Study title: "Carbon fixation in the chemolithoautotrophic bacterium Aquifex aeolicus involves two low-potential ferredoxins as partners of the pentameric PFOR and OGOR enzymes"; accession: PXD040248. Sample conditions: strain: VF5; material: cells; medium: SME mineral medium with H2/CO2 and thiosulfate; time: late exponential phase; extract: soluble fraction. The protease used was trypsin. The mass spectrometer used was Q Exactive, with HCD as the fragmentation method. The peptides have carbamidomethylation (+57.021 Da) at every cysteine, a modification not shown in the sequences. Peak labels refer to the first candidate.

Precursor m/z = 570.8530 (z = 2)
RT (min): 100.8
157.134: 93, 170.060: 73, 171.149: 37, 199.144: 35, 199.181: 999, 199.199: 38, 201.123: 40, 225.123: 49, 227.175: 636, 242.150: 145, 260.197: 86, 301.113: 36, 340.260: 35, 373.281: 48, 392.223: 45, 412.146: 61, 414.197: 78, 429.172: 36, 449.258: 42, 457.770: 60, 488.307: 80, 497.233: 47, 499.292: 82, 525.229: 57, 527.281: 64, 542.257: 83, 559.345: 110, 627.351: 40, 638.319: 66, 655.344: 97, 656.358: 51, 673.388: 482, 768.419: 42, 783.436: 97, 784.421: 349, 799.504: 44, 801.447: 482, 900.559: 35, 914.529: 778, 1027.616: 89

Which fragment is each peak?
260.20 = y2 | 373.28 = y3 | 488.31 = y4 | 559.35 = y5 | 673.39 = y6 | 801.45 = y7 | 914.53 = y8 | 457.77 = y8++ | 1027.62 = y9 | 227.18 = b2 | 340.26 = b3 | 768.42 = b7 | 656.36 = y6-NH3 | 783.44 = y7-H2O | 784.42 = y7-NH3 | 392.22 = y7-H2O++ | 449.26 = y8-NH3++ | 199.18 = a2 | 242.15 = int(IQ) | 301.11 = int(NAD) | 414.20 = int(NADL) | 429.17 = int(QNAD)

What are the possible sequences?
LLIQNADLIK
Reliability: 99%
Competing matches: none close

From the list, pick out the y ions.
y2, y3, y4, y5, y6, y7, y8 and y9.

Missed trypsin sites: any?
Zero.